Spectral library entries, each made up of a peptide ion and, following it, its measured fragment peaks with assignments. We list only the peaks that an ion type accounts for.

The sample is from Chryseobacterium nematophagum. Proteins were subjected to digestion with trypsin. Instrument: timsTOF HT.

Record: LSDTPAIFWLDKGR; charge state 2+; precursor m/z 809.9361
BEGIN PEAKS
(286.104 1%) (int SDT-H2O)
(298.139 2%) (b3-H2O)
(304.113 2%) (int SDT)
(316.151 4%) (b3)
(360.238 8%) (y3)
(389.206 2%) (a4)
(399.188 3%) (b4-H2O)
(417.200 12%) (b4)
(461.252 2%) (y7^2)
(475.262 6%) (y4)
(567.277 4%) (b6-H2O)
(585.285 10%) (b6)
(588.350 10%) (y5)
(652.365 14%) (y11^2)
(670.376 2%) (a7)
(680.365 4%) (b7-H2O)
(698.368 7%) (b7)
(700.872 2%) (y12-H2O^2)
(753.398 8%) (y13^2)
(774.429 18%) (y6)
(845.439 5%) (b8)
(921.494 35%) (y7)
(1034.575 11%) (y8)
(1105.613 5%) (y9)
(1202.668 100%) (y10)
(1418.741 10%) (y12)
(1487.769 5%) (y13-H2O)
(1505.779 16%) (y13)
END PEAKS
Reliability: very strong, 99%